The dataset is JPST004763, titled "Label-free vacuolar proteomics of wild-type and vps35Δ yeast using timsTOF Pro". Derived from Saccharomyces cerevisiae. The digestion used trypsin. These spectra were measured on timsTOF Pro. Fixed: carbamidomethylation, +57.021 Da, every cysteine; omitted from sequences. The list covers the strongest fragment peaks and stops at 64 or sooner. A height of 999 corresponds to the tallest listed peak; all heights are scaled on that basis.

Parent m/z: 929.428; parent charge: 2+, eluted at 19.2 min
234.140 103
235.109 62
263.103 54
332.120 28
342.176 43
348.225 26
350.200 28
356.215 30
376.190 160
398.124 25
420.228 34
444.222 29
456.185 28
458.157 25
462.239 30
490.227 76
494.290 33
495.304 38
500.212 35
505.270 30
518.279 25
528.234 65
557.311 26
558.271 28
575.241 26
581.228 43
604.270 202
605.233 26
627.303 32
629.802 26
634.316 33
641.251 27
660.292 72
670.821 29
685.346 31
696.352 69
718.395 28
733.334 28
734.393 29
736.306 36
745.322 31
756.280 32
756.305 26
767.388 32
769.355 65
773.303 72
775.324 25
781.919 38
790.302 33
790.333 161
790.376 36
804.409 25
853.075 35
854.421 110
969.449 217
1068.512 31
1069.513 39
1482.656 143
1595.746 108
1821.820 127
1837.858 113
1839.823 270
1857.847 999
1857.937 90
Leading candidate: DFLNNGEVDSASDFISK (prob. 0.99)
Elemental formula: C80H120N20O31
Calculated monoisotopic mass: 1856.8428 Da
Matched intensity: 58%
Bonds covered: 11 of 16
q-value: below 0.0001
From protein: 26S proteasome regulatory subunit RPN3 (RPN3, P40016)
Residues: 240-256
Protein's organism: Saccharomyces cerevisiae
Precursor neutral mass: 1856.841 Da
Matched peaks:
- y2, 234.140
- y4, 494.290
- y6, 696.352
- y7, 767.388
- y8, 854.421
- y9, 969.449
- y10, 1068.512
- y14, 1482.656
- y15, 1595.746
- b2, 263.103
- b3, 376.190
- b4, 490.227
- b5, 604.270
- b7, 790.333
- b7-17, 773.303
- a2, 235.109
- precursor, 1857.847
- int LNN, 342.176
- y10 isotope, 1069.513